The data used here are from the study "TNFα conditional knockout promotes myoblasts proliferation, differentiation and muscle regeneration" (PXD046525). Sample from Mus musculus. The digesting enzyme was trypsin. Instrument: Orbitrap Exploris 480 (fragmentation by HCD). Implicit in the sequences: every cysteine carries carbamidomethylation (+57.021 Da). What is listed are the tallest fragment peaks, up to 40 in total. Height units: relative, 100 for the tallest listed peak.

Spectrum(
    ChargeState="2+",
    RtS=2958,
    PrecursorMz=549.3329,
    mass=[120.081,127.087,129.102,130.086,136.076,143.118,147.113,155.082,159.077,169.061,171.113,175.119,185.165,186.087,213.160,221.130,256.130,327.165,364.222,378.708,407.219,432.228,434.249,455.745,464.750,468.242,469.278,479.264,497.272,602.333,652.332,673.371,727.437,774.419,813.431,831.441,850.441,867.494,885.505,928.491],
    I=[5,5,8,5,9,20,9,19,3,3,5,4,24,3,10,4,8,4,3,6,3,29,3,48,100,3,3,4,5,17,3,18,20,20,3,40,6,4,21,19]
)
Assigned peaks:
129.102: y1-H2O
130.086: y1-NH3
147.113: y1
185.165: a2
213.160: b2
364.222: y7^2
434.249: y9-H2O^2
727.437: y7
867.494: y9-H2O
885.505: y9
Sequence: LVGTPGAELLK - 0.90
Mods: none
Chemical formula: C50H88N12O15
Theoretical neutral mass: 1096.6492 Da
Precursor mass error: +1.9 ppm
Intensity explained: 20%
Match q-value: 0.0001
Species: Mus musculus
Apparently also in the isolation window: GLPGTAGLPGMK (2+), giving b2 171.113, y4 432.228, b6 497.272, y6 602.333, y7 673.371, y8 774.419, y9 831.441, y10 928.491